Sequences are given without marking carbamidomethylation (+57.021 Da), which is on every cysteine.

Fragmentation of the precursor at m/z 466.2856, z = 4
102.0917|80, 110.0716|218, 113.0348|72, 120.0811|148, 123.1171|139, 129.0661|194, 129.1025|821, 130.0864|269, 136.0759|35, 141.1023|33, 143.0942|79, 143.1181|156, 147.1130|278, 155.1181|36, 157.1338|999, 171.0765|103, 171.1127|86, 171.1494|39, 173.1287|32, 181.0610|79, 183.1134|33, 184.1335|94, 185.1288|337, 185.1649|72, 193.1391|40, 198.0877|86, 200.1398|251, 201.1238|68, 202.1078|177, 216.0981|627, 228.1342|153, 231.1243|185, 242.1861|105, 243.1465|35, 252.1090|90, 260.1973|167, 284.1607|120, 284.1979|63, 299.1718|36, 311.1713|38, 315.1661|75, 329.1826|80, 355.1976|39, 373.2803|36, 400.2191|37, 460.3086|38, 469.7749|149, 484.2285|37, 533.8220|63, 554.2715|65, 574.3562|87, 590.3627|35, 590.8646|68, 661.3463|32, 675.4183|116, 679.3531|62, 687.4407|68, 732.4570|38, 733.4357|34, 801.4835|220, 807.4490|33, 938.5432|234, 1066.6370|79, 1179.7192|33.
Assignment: ALTNIAVLKHNLNSLIK (near certain)
Molecular formula: C84H148N24O23
Theoretical neutral mass: 1861.1149 Da
Bond coverage: 13 of 16
Source protein: HLA class II histocompatibility antigen, DQ alpha 1 chain (HLA-DQA1, P01909)
Species: Homo sapiens
Precursor neutral mass: 1861.113 Da
Order not fixed by the main ion series: A1-L2, T3-N4, A6-V7
Peaks accounted for:
102.0917|80 ?, 110.0716|218 H immonium, 113.0348|72 ?, 120.0811|148 ?, 123.1171|139 ?, 129.0661|194 ?, 129.1025|821 y1-18, 130.0864|269 y1-17, 136.0759|35 ?, 141.1023|33 ?, 143.0942|79 ?, 143.1181|156 int(AV-28), 147.1130|278 y1, 155.1181|36 ?, 157.1338|999 a2, 171.0765|103 ?, 171.1127|86 int(AV), 171.1494|39 ?, 173.1287|32 int(SL-28), 181.0610|79 ?, 183.1134|33 int(SL-18), 184.1335|94 ?, 185.1288|337 b2, 185.1649|72 ?, 193.1391|40 ?, 198.0877|86 int(TN-18), 200.1398|251 int(NI-28), 201.1238|68 int(SL), 202.1078|177 ?, 216.0981|627 int(TN), 228.1342|153 int(NI), 231.1243|185 ?, 242.1861|105 y2-18, 243.1465|35 ?, 252.1090|90 int(HN), 260.1973|167 y2, 284.1607|120 ?, 284.1979|63 int(IAV), 299.1718|36 int(NIA), 311.1713|38 int(LTN-18), 315.1661|75 int(LNS), 329.1826|80 int(LTN), 355.1976|39 ?, 373.2803|36 y3, 400.2191|37 b4, 460.3086|38 y4, 469.7749|149 y8^2, 484.2285|37 ?, 533.8220|63 y9^2, 554.2715|65 ?, 574.3562|87 y5, 590.3627|35 y10^2, 590.8646|68 ?, 661.3463|32 ?, 675.4183|116 y12^2, 679.3531|62 ?, 687.4407|68 y6, 732.4570|38 ?, 733.4357|34 ?, 801.4835|220 y7, 807.4490|33 ?, 938.5432|234 y8, 1066.6370|79 y9, 1179.7192|33 y10.

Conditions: Derived from Homo sapiens. Experimental condition: strain: EBV-transformed B-lymphoblastoid cell line; material: cells; medium: RPMI with 10% fetal calf serum; extract: HLA-DQ bound peptides, anti-DQ affinity purification and acid elution; method: nano-LC C18, Q Exactive data-dependent acquisition, positive mode. Fragmented by HCD.